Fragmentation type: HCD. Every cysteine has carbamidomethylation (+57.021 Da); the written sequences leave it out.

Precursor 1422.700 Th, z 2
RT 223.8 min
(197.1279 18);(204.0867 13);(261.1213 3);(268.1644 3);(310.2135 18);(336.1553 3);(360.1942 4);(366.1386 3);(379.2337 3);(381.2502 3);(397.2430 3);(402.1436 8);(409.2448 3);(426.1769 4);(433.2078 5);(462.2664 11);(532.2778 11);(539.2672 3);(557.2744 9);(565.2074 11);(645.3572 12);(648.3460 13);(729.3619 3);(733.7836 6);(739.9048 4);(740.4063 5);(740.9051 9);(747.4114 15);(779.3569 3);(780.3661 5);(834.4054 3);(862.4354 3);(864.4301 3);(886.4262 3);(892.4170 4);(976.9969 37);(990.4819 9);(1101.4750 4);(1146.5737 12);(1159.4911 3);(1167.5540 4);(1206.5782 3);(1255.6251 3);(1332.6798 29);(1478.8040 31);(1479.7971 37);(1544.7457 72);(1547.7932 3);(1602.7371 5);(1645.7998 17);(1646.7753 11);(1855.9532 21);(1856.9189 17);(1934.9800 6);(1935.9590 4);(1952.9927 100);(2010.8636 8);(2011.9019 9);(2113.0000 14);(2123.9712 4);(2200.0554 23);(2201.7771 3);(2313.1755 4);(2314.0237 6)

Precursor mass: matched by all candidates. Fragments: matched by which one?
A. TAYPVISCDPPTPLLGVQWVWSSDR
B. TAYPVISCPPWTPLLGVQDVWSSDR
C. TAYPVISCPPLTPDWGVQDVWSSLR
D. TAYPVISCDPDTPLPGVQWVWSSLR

Option C. Matching b and y ions: 11 for A, 11 for B, 20 for C and 13 for D.

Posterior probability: 99%
Peak labels: 197.1279 [internal-PV], 261.1213 [internal-YP], 310.2135 [internal-PVI], 336.1553 [b3], 360.1942 [internal-YPV], 397.2430 [internal-PVIS], 409.2448 [internal-PPLT], 433.2078 [b4], 462.2664 [y4], 532.2778 [b5], 557.2744 [internal-PVISC], 645.3572 [b6], 648.3460 [y5], 747.4114 [y6], 862.4354 [y7], 864.4301 [a8], 892.4170 [b8], 976.9969 [y17++], 990.4819 [y8], 1146.5737 [y10], 1332.6798 [y11], 1544.7457 [y13], 1645.7998 [y14], 1855.9532 [y16], 1934.9800 [y17-H2O], 1935.9590 [y17-NH3], 1952.9927 [y17], 2113.0000 [y18], 2200.0554 [y19], 2313.1755 [y20]